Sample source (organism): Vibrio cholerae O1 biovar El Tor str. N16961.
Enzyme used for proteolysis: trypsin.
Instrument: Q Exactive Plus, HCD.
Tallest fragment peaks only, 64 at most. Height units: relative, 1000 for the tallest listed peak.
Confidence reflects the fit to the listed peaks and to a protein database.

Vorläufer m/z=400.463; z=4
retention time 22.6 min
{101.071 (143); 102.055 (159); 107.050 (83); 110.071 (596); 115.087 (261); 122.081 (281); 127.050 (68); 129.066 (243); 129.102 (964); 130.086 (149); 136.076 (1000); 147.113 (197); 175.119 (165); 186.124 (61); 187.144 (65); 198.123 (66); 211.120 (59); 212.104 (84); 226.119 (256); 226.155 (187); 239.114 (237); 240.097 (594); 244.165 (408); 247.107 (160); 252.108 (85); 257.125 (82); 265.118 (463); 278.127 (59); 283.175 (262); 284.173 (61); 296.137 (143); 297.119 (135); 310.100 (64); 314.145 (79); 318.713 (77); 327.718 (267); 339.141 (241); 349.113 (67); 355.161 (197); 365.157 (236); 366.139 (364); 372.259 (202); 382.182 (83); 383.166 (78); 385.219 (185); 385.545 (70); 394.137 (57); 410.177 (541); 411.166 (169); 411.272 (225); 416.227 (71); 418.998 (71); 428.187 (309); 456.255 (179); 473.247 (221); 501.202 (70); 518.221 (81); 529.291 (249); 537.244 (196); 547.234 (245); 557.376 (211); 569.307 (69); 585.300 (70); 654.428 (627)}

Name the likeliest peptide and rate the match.
QQGNPQEYPGKKPK
Posterior probability: 0.99

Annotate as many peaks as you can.
y1 +K 147.11; y2 +P 244.17; y3 +K 372.26; y5 +GK 557.38; y6 +P 654.43; y6²⁺ 327.72; b2 +QQ 257.13; b3 +G 314.15; b4 +N 428.19; y1-H2O 129.10; y1-NH3 130.09; y2-H2O 226.16; y9-NH3²⁺ 529.29; b2-H2O 239.11; b2-NH3 240.10; b3-H2O 296.14; b3-NH3 297.12; b4-H2O 410.18; b4-NH3 411.17; a1 101.07; internal GK 186.12; internal PQ-CO 198.12; internal NP 212.10; internal PQ 226.12; internal PGK 283.18; internal PQE 355.16; internal PGKK 411.27; internal PQEY 518.22; imm E 102.06; imm Y 136.08

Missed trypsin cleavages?
The peptide has 1, after K11.

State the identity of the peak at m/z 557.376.
The peak at m/z 557.376 comes from y5, that is, the last 5 residues (GKKPK), charge 1+.

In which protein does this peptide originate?
Adenine DNA glycosylase (VC_0452, Q9KUR3), residues 210 to 223.